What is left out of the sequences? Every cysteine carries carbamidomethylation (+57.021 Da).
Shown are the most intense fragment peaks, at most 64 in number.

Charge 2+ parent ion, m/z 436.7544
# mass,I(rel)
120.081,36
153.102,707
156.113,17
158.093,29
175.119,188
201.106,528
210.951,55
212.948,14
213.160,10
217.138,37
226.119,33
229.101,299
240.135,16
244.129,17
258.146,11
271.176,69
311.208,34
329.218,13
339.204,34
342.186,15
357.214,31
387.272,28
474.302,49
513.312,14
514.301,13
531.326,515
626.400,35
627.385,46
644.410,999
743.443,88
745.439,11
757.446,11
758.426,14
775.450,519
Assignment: PMLGSVLR
Assignment confidence: 0.99
Elemental formula: C38H69N11O10S
Precursor mass error: -0.8 ppm
Bond coverage: 6 of 7
Precursor neutral mass: 871.494 Da
Order taken from the database: V6-L7
Peak annotations:
mz,ion
158.093,y1-17
175.119,y1
201.106,a2
213.160,int VL
226.119,int GSV-18
229.101,b2
240.135,int LGS-18
244.129,int GSV
258.146,int LGS
271.176,y2-17
342.186,b3
357.214,int LGSV
387.272,y3
474.302,y4
513.312,y5-18
514.301,y5-17
531.326,y5
626.400,y6-18
627.385,y6-17
644.410,y6
757.446,y7-18
758.426,y7-17
775.450,y7

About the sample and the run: Origin (species): Homo sapiens. Fragmented using HCD.